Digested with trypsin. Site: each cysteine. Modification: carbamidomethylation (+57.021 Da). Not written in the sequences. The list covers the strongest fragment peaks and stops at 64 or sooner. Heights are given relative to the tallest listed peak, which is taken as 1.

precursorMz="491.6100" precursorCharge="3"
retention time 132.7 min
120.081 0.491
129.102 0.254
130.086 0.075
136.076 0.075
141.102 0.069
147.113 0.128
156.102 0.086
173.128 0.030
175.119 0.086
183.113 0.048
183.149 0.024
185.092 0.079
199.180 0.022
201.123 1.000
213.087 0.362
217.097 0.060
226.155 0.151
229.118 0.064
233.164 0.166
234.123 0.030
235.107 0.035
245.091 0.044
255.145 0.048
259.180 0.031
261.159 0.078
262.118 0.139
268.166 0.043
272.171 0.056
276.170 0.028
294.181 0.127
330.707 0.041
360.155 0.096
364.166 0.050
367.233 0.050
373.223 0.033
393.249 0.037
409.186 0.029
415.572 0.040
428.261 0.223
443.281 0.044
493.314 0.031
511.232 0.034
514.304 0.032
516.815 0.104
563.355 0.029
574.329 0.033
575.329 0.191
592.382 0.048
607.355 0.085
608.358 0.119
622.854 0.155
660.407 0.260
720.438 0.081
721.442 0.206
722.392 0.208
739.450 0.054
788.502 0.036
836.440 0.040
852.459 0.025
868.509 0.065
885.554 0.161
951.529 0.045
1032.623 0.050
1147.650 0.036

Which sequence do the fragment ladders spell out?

The precursor ion (m/z 491.6100, charge 3+) has a neutral mass of 1471.808 Da.

In the y series, reading runs from the C-terminus and begins at water plus a proton (19.018):
y1 147.113: +128.095 = K
y2 294.181: +147.068 = F
y3 393.249: +99.068 = V
y5 563.355: +170.106 = a gap that may be A + V, or G + L/I (this step gives no order)
y6 660.407: +97.052 = P
y7 788.502: +128.095 = K
y8 885.554: +97.052 = P
y9 1032.623: +147.069 = F
y10 1147.650: +115.027 = D
The whole peptide (MH+) lies 325.17 above the last y ion, matching a gap, not read here

So far the sequence reads <gap 325.17>DFPKP<gap 170.106>VFK, with masses in place of the unread parts.

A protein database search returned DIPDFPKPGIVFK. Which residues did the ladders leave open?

- DIP: calculated 325.164, observed 325.17
- GI: calculated 170.106, observed 170.106
Total: 1471.808 Da calculated, 1471.808 Da from the precursor.

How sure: 99%
Assigned peaks: 120.08 (imm F), 129.10 (y1-H2O), 130.09 (y1-NH3), 147.11 (y1), 185.09 (internal-PD-CO), 201.12 (a2), 213.09 (internal-PD), 226.16 (internal-PK), 229.12 (b2), 268.17 (internal-PGI), 276.17 (y2-H2O), 294.18 (y2), 330.71 (y6²⁺), 360.16 (internal-PDF), 367.23 (internal-PGIV), 373.22 (internal-FPK), 393.25 (y3), 415.57 (y11³⁺), 443.28 (y8²⁺), 493.31 (internal-PKPGI), 514.30 (internal-PGIVF), 516.82 (y9²⁺), 563.36 (y5), 574.33 (y10²⁺), 592.38 (internal-PKPGIV), 622.85 (y11²⁺), 660.41 (y6), 788.50 (y7), 885.55 (y8), 1032.62 (y9), 1147.65 (y10)
Apparently also in the isolation window: FNFFGVPR/2 at m/z 492.26, with 175.12 (y1), 262.12 (b2), 272.17 (y2), 409.19 (b3), 428.26 (y4), 575.33 (y5), 836.44 (y7)